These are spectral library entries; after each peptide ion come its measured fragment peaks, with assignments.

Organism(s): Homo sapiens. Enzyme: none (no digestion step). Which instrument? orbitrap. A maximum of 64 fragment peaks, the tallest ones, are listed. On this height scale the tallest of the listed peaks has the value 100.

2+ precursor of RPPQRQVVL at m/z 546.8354
110.071 / 5%; 112.087 / 4% imm R-NH3; 115.087 / 1%; 126.055 / 1%; 129.102 / 5%;
132.102 / 1% y1; 133.086 / 3%; 136.076 / 2%; 140.082 / 2%; 157.109 / 10%;
189.087 / 1%; 195.113 / 1%; 213.123 / 2%; 217.082 / 1%; 227.032 / 2%;
227.114 / 1%; 229.155 / 2%; 231.171 / 1% y2; 237.135 / 1% b2-NH3; 254.162 / 2% b2;
309.678 / 1% b5-NH3^2; 310.177 / 2%; 311.146 / 2%; 341.157 / 1%; 358.184 / 2%;
365.194 / 1%; 368.223 / 1%; 382.220 / 2% b6^2; 409.243 / 2%; 423.241 / 2% b7-NH3^2;
433.216 / 4%; 440.760 / 2%; 472.776 / 1% b8-NH3^2; 479.272 / 2% b4; 481.288 / 3% b8^2;
491.794 / 2%; 517.312 / 2%; 528.289 / 2%; 529.273 / 3%; 537.831 / 5% precursor-H2O^2;
539.263 / 2%; 539.823 / 1%; 593.352 / 2%; 618.348 / 3% b5-NH3; 626.434 / 1%;
635.376 / 6% b5; 655.389 / 2%; 726.426 / 2%; 746.407 / 14% b6-NH3; 817.481 / 4%;
823.480 / 3%; 834.506 / 5% a7; 839.510 / 11% y7; 845.473 / 5% b7-NH3; 862.502 / 2% b7;
916.549 / 1%; 919.539 / 4% y8-NH3; 933.574 / 7%; 936.563 / 28% y8; 962.554 / 10%;
979.580 / 39%; 1033.617 / 5%; 1075.638 / 24%; 1092.664 / 100% precursor
Probability: 99%

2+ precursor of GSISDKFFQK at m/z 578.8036
110.071 / 20%; 120.081 / 71% imm F; 129.102 / 100% y1-H2O; 130.086 / 12% y1-NH3; 133.086 / 30%;
136.076 / 76%; 147.113 / 16% y1; 157.097 / 10%; 159.092 / 28%; 165.055 / 14%;
166.086 / 7%; 173.092 / 12%; 173.128 / 31%; 182.081 / 30%; 182.129 / 9%;
184.073 / 10%; 201.123 / 30%; 210.124 / 11%; 229.118 / 9%; 239.150 / 11%;
240.134 / 29% b3-H2O; 257.161 / 10% y2-H2O; 258.145 / 10% b3; 259.108 / 19%; 276.134 / 12%;
293.113 / 11%; 299.135 / 13%; 311.171 / 7%; 370.208 / 16%; 380.229 / 14%;
387.202 / 8%; 398.203 / 12% y6-NH3^2; 422.240 / 12% y3; 430.158 / 17%; 450.235 / 9% y7^2;
451.303 / 7%; 475.266 / 7%; 478.230 / 9% internal SDKF; 479.298 / 22%; 569.307 / 11% y4;
598.295 / 11%; 625.297 / 14%; 697.403 / 13% y5; 728.411 / 21%; 735.368 / 8% b7;
753.354 / 7%; 812.431 / 11% y6; 817.481 / 7%; 826.405 / 19%; 875.305 / 8%;
882.436 / 9% b8; 883.429 / 12%; 884.445 / 11%; 899.462 / 55% y7; 955.520 / 8%;
966.464 / 10%; 976.376 / 11%; 984.469 / 12%; 992.542 / 7%; 993.401 / 27%;
1009.485 / 8%; 1012.548 / 7% y8; 1031.492 / 7%; 1160.546 / 8%
Probability: 99%

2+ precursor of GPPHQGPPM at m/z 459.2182
110.071 / 50% imm H; 127.087 / 100% a2; 129.102 / 18%; 132.102 / 17%; 147.077 / 11%;
155.082 / 72% b2; 157.097 / 27%; 159.076 / 24%; 175.071 / 27%; 177.087 / 52%;
183.149 / 61%; 197.129 / 8%; 198.634 / 10%; 201.123 / 10%; 211.144 / 11%;
212.103 / 37%; 214.082 / 28%; 214.119 / 10%; 227.026 / 15%; 227.036 / 16%;
228.098 / 19%; 229.166 / 13%; 232.093 / 13%; 235.119 / 34% internal PH; 240.171 / 10%;
247.111 / 78% y2; 259.130 / 14% b5^2; 266.114 / 12%; 268.166 / 8%; 282.181 / 9%;
283.141 / 11% internal QGP; 285.146 / 10%; 297.193 / 32%; 298.177 / 9%; 301.114 / 16%;
307.656 / 22%; 311.172 / 9%; 319.125 / 10%; 325.187 / 21%; 327.654 / 9% b7-NH3^2;
344.164 / 41% y3; 351.141 / 9%; 355.197 / 8%; 363.180 / 8% internal PHQ; 396.260 / 28%;
420.197 / 9% internal PHQG; 423.272 / 15%; 424.256 / 8%; 485.261 / 12%; 500.225 / 8% b5-NH3;
517.251 / 65% b5; 529.250 / 11%; 531.242 / 8%; 557.247 / 30% b6-NH3; 560.292 / 10%;
574.274 / 48% b6; 629.336 / 11%; 639.320 / 11%; 653.315 / 9% b7-H2O; 657.333 / 9%;
666.303 / 8% y6; 671.327 / 51% b7; 763.355 / 21% y7; 785.383 / 12%
Probability: 99%

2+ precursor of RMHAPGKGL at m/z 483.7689
110.071 / 21% imm H; 112.087 / 8% imm R-NH3; 129.102 / 100%; 130.086 / 7%; 132.102 / 6% y1;
136.076 / 34%; 141.102 / 10%; 143.118 / 11%; 147.113 / 6%; 155.081 / 7%;
159.077 / 5%; 159.113 / 22%; 165.055 / 18%; 166.086 / 23%; 169.097 / 10%;
182.081 / 23%; 184.073 / 13%; 186.124 / 24%; 189.124 / 8% y2; 203.081 / 7%;
213.108 / 7%; 216.098 / 5%; 239.154 / 19%; 240.134 / 5%; 243.128 / 7%;
261.156 / 10%; 271.123 / 6% b2-NH3; 271.141 / 5%; 283.177 / 41% internal PGK; 288.149 / 8% b2;
317.218 / 8% y3; 325.664 / 6% b6^2; 334.177 / 5%; 340.198 / 5% y7^2; 343.175 / 6%;
350.171 / 5%; 379.703 / 14%; 389.711 / 10% b7^2; 397.213 / 15% a3; 400.702 / 5%;
402.705 / 14%; 408.181 / 7% b3-NH3; 413.214 / 8%; 425.208 / 31% b3; 431.226 / 6%;
451.223 / 6%; 452.254 / 5%; 465.194 / 5%; 468.250 / 71% a4; 471.293 / 9% y5;
473.239 / 5%; 474.763 / 7% precursor-H2O^2; 479.218 / 11% b4-NH3; 496.245 / 95% b4; 599.315 / 9%;
610.326 / 5%; 617.325 / 9%; 622.326 / 22% a6; 650.320 / 38% b6; 667.345 / 33%;
778.414 / 10% b7; 817.424 / 23% b8-H2O; 835.435 / 29% b8; 853.450 / 19%
Probability: 99%

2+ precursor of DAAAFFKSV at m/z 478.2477
110.072 / 12%; 115.087 / 14%; 118.086 / 7% y1; 120.081 / 84% imm F; 129.102 / 100%;
132.102 / 20%; 133.086 / 6%; 136.076 / 40%; 141.066 / 7%; 143.082 / 7%;
159.077 / 88% a2; 159.092 / 9%; 159.113 / 4%; 166.087 / 9%; 173.129 / 10%;
180.114 / 4%; 183.150 / 4%; 184.074 / 22%; 187.072 / 83% b2; 191.118 / 6%;
197.104 / 4%; 199.181 / 4%; 201.124 / 6%; 203.081 / 4%; 213.087 / 5%;
214.130 / 5%; 219.114 / 10%; 219.135 / 10%; 219.150 / 8%; 226.156 / 3%;
227.028 / 11%; 227.038 / 5%; 240.135 / 3%; 250.120 / 4%; 258.109 / 29% b3;
267.150 / 10%; 276.171 / 33%; 290.151 / 15% internal AAF; 329.146 / 6% b4; 333.214 / 23% y3;
337.151 / 8%; 363.694 / 4%; 372.699 / 6%; 398.182 / 4%; 415.244 / 16%;
480.282 / 9% y4; 510.271 / 3% internal FFKS; 581.313 / 3%; 597.328 / 16%; 625.320 / 22%;
627.351 / 7% y5; 631.350 / 3%; 640.413 / 3%; 677.343 / 3%; 698.389 / 5% y6;
710.411 / 21%; 725.504 / 7%; 729.464 / 19%; 753.500 / 6%; 796.543 / 6%;
797.447 / 5%; 824.535 / 5%; 840.453 / 4%; 842.551 / 5%
Probability: 99%